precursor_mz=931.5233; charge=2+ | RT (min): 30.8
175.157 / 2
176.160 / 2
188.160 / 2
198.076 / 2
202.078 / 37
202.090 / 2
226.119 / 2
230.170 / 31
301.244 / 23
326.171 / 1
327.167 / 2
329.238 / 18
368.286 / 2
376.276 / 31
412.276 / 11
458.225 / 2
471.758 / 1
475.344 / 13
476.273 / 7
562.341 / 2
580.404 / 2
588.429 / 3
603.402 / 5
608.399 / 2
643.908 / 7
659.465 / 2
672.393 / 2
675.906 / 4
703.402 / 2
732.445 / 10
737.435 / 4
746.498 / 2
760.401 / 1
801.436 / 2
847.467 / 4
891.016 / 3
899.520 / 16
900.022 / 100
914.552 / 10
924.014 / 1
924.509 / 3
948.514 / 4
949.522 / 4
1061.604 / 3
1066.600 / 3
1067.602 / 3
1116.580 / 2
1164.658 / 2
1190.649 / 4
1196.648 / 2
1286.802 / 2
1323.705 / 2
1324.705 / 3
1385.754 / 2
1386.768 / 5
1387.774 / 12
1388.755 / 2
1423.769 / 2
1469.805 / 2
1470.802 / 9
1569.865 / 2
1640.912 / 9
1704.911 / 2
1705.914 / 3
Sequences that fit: {"[TMT6plex]-VM[Oxidation]PVELTDEQVK[TMT6plex]": 0.99}
Modified residues: a TMT 6/10/11-plex tag on the N-terminus, oxidation on M2 and a TMT 6/10/11-plex tag on K12
Theoretical neutral mass: 1861.0272 Da
Error: +2.6 ppm
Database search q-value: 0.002
Source protein: Translation initiation factor IF-2 (infB, A0A411DR33)
Protein positions: 348-359
Neutral mass: 1861.032 Da
Order not fixed by the main ion series: P3-V4
Peak assignments: 230.170 is whole tag | 376.276 is y1 | 301.244 is a1 | 329.238 is b1 | 899.520 is prec-CH4SO(2+) | 475.344 is y2 | 412.276 is b2-CH4SO | 732.445 is y4 | 476.273 is b2 | 603.402 is y3 | 1386.768 is y10 | 1190.649 is y8 | 949.522 is y6+i | 948.514 is y6 | 847.467 is y5 | 737.435 is b5-CH4SO | 1061.604 is y7 | 1067.602 is b8-CH4SO+i | 1066.600 is b8-CH4SO | 1324.705 is b10-CH4SO+i | 1469.805 is y11-CH4SO | 1323.705 is b10-CH4SO | 608.399 is b4-CH4SO | 672.393 is b4 | 801.436 is b5 | 326.171 is internal-PVE

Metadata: Sample from Chryseobacterium sp. P567. Proteins were cut into peptides with trypsin. MS2 spectra: HCD, acquired on Orbitrap Exploris 480.